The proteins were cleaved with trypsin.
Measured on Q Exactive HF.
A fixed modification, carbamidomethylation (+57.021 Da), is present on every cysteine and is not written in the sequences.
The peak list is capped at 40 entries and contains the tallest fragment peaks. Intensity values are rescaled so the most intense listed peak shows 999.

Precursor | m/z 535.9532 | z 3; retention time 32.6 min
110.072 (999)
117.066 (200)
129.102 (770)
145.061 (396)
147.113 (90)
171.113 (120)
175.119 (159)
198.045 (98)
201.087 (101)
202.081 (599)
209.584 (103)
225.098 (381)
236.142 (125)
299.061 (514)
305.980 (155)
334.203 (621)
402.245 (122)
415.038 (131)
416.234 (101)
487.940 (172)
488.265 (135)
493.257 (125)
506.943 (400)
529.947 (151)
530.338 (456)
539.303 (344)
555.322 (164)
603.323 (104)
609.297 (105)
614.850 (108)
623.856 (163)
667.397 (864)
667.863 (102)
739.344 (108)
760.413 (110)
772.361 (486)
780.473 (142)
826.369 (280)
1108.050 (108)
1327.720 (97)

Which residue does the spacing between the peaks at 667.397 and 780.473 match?
A gap of 113.076 fits leucine or isoleucine (L/I), residue mass 113.084.

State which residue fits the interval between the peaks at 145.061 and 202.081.
The gap comes to 57.020. The residue that fits is glycine (G), residue mass 57.021.

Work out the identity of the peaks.
immonium H 110.072; a2 117.066; y1-H2O 129.102; b2 145.061; y1 147.113; b3 202.081; internal SH 225.098; y5++ 334.203; y14+++ 506.943; parent-H2O+++ 529.947; y4 530.338; y9++ 555.322; y10-H2O++ 614.850; y10++ 623.856; y5 667.397; y6 780.473; b9 826.369

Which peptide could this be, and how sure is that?
SGGASHSELIHNLRK
P(correct): 99%